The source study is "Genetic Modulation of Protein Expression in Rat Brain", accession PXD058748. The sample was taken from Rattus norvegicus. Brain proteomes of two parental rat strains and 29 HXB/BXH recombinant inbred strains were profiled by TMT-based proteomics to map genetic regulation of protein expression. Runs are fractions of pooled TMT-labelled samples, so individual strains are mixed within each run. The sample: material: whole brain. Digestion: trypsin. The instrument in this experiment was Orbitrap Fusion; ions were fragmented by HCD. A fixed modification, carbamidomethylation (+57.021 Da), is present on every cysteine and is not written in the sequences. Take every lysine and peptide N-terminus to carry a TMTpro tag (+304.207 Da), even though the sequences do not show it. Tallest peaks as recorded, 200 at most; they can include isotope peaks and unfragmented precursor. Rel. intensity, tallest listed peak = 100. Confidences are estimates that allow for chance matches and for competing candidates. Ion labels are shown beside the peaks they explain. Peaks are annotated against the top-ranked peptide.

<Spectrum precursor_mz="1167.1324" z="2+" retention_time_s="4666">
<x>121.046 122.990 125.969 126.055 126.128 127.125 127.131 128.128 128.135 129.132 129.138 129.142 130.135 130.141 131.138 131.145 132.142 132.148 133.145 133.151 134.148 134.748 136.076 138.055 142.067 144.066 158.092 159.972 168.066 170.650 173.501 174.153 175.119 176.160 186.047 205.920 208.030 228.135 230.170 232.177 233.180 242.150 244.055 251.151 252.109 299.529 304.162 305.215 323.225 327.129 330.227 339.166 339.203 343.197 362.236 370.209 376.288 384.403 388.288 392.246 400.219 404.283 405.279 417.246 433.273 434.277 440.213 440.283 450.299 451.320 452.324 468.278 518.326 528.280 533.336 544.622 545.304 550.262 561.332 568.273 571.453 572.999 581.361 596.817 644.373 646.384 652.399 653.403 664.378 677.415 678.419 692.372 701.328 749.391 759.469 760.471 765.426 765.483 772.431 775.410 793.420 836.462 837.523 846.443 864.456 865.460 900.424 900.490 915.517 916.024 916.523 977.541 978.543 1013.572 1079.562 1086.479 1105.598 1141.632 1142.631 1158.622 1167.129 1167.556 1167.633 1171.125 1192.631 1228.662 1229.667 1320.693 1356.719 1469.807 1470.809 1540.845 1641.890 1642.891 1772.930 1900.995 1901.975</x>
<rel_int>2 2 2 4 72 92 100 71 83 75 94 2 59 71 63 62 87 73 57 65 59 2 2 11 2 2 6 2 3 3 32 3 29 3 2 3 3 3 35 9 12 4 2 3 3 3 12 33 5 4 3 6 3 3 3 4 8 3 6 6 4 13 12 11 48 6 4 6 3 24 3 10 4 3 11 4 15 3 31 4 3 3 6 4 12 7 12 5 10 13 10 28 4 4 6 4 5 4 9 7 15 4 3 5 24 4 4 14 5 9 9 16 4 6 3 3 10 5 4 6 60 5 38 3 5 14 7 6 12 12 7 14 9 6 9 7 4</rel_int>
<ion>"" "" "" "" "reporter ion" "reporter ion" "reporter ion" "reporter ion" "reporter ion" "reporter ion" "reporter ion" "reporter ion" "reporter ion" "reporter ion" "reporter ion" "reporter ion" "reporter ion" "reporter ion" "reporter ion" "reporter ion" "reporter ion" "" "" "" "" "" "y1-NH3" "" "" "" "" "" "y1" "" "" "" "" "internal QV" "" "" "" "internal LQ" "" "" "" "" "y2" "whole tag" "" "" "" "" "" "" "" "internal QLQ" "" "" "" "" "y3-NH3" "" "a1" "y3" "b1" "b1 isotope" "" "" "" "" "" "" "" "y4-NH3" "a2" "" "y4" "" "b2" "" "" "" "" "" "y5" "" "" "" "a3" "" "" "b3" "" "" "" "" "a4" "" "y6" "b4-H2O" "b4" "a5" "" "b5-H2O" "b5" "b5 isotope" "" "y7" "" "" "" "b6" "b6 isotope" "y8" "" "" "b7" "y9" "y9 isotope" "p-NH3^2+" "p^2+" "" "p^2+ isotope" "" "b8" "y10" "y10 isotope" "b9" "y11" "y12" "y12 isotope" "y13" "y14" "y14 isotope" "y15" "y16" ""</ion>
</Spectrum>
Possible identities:
1) QQMTALQSQLQQVQLER (confident, 99%)
Modified residues: only the fixed ones
Error: +0.4 ppm
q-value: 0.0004
Observed mass: 2332.250 Da